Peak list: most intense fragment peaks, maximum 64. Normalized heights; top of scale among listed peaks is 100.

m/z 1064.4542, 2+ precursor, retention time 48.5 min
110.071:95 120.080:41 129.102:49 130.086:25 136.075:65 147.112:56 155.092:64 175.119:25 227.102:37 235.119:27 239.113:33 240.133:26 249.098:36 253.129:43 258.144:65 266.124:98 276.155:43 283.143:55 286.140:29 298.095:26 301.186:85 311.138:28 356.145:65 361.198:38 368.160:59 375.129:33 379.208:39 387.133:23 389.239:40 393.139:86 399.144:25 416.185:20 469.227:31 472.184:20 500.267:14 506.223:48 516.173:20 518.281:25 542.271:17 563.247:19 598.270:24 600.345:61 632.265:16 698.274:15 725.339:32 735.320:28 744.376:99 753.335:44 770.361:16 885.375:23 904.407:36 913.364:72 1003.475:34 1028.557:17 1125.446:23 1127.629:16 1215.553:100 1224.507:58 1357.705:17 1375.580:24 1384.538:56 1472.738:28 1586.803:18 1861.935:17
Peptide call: YFGFTHC(cam)PDVC(cam)PEELEK
ID confidence: very high
Modifications: carbamidomethylation on C7 and carbamidomethylation on C11 | Calculated mass: 2126.9078 Da | Precursor mass error: -6.5 ppm | Cleavages seen: 11 of 16 | Protein: Protein SCO1 homolog, mitochondrial (SCO1, O75880) | Taxon: Homo sapiens | Residues whose order the peaks leave open: Y1-F2, F4-H6, P8-D9, P12-E13
Explained peaks:
* 110.07 = immonium H
* 120.08 = immonium F
* 129.10 = y1-H2O
* 130.09 = y1-NH3
* 136.08 = immonium Y
* 147.11 = y1
* 227.10 = internal PE
* 239.11 = internal TH
* 258.14 = y2-H2O
* 276.16 = y2
* 283.14 = a2
* 298.10 = internal HC(cam)
* 311.14 = b2
* 356.15 = internal PEE
* 368.16 = b3
* 387.13 = internal C(cam)PE
* 389.24 = y3
* 399.14 = internal THC(cam)
* 469.23 = internal PEEL
* 472.18 = internal C(cam)PDV
* 500.27 = y4-H2O
* 516.17 = internal C(cam)PEE
* 518.28 = y4
* 598.27 = b5-H2O
* 725.34 = a6
* 735.32 = b6-H2O
* 744.38 = y6
* 753.34 = b6
* 885.38 = a7
* 904.41 = y7
* 913.36 = b7
* 1003.48 = y8
* 1125.45 = b9
* 1215.55 = y10
* 1224.51 = b10
* 1375.58 = y11
* 1384.54 = b11

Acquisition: Sample origin: Homo sapiens. Sample details: clinical group: histologically normal; time: adult; material: liver; extract: basic reversed-phase peptide fractionation; method: basic reversed-phase fractionation, LTQ Orbitrap Velos; fraction: 11. Ions fragmented via HCD.